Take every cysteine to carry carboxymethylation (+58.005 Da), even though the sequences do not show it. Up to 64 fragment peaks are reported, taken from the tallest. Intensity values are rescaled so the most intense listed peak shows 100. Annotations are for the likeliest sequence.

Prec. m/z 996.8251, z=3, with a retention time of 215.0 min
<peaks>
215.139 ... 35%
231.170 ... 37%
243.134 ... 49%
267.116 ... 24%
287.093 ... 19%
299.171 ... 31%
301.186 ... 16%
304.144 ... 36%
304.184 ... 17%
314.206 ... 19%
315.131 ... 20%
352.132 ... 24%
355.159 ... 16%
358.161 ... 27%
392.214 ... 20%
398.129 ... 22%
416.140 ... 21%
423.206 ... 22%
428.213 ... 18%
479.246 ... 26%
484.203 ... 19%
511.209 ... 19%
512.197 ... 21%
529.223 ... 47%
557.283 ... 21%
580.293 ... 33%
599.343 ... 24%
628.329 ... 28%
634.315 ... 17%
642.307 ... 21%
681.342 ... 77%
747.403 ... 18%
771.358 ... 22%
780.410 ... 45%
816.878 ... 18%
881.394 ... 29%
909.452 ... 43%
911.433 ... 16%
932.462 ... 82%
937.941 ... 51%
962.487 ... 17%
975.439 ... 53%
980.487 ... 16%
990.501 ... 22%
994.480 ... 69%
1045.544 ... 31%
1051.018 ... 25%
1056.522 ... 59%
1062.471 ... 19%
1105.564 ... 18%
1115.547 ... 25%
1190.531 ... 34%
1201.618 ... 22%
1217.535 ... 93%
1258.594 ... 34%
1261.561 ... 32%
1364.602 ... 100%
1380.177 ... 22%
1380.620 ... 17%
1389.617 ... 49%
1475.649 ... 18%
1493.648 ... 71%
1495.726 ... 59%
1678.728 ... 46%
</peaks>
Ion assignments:
* 231.170 = y(2)
* 304.144 = b(2)
* 557.283 = b(5)
* 628.329 = b(6)
* 975.439 = b(9)
* 1062.471 = b(10)
* 1190.531 = b(11)
* 1261.561 = b(12)
* 1389.617 = b(13)
* 816.878 = b(15)²⁺
* 881.394 = b(16)²⁺
* 937.941 = b(17)²⁺
* 994.480 = b(18)²⁺
* 1051.018 = b(19)²⁺
* 1115.547 = b(20)²⁺
* 1258.594 = b(23)²⁺
* 358.161 = int DEL
* 416.140 = int EGND
First choice: M(ox)RPGVACSVSQAQKDELILEGNDIELV
Conf.: 0.98
Other candidates: none in contention
Chemical formula: C125H210N34O46S2 | Monoisotopic mass: 2987.4580 Da | Mass error: -1.5 ppm | Precursor neutral mass: 2987.453 Da | Cleavage: one end was not made by the enzyme | Order not fixed by the main ion series: M1-R2, P3-V5, C7-V9, K14-D15, G21-D23, I24-E25, L26-V27

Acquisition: Species listed for the study: Callithrix jacchus and Mus musculus. Recorded for this sample: health: normal; time: adult; extract: postsynaptic density fraction. The peptides result from digestion with trypsin. The peptide ions were fragmented by HCD; the mass spectrometer was Q Exactive HF-X.